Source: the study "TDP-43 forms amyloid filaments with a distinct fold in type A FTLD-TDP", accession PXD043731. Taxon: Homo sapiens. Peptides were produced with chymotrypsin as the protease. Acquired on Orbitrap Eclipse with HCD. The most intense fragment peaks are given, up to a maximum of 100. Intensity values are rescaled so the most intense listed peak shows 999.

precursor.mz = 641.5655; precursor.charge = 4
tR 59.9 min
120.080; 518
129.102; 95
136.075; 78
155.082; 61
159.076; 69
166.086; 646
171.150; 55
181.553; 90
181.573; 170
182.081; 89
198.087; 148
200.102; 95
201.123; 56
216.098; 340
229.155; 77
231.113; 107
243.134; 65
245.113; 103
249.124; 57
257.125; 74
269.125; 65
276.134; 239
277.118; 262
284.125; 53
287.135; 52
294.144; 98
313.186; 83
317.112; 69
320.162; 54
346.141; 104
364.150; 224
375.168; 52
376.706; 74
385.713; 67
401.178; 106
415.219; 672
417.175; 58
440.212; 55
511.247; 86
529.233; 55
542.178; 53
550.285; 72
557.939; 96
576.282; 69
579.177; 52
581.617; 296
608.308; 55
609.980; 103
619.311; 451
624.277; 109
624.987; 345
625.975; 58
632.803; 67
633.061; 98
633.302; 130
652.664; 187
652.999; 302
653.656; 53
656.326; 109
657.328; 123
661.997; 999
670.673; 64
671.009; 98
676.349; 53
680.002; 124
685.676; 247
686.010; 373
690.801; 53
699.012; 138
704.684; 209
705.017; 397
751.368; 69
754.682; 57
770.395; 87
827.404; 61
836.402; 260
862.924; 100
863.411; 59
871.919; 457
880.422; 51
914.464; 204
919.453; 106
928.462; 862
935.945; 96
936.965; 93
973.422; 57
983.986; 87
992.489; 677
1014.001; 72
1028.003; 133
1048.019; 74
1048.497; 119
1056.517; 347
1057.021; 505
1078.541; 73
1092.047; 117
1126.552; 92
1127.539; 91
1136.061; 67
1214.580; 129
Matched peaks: 120.080 -> immonium F | 159.076 -> AS internal | 166.086 -> y1 | 198.087 -> SQ-H2O internal | 200.102 -> QA internal | 201.123 -> LS internal | 216.098 -> SQ internal | 243.134 -> EL internal | 257.125 -> QAG internal | 269.125 -> b2-NH3 | 276.134 -> y2-H2O | 277.118 -> y2-NH3 | 287.135 -> ASQ internal | 294.144 -> y2 | 313.186 -> ALQ internal | 320.162 -> b5-H2O^2 | 364.150 -> y3-NH3 | 376.706 -> b6-H2O^2 | 385.713 -> b6^2 | 401.178 -> b3 | 529.233 -> b4 | 550.285 -> b9^2 | 557.939 -> b14^3 | 581.617 -> b15^3 | 619.311 -> b16^3 | 657.328 -> b5 | 661.997 -> b17^3 | 685.676 -> b18^3 | 686.010 -> b18^3+i | 704.684 -> b19^3 | 705.017 -> b19^3+i | 827.404 -> b14-H2O^2 | 836.402 -> b14^2 | 862.924 -> b15-H2O^2 | 863.411 -> b15-NH3^2 | 871.919 -> b15^2 | 919.453 -> b16-H2O^2 | 928.462 -> b16^2 | 983.986 -> b17-NH3^2 | 992.489 -> b17^2 | 1028.003 -> b18^2 | 1048.019 -> b19-NH3^2 | 1056.517 -> b19^2 | 1057.021 -> b19^2+i | 1092.047 -> b20^2 | 1126.552 -> b21-H2O^2
Suggested sequence: ERDQKLSELDDRADALQAGASQF
Estimated confidence: 0.99
Lower-ranked matches: none
Molecular formula: C106H171N33O41 | Matched intensity: 65% | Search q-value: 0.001 | Order taken from the database: E1-D3, S7-L9, D10-D14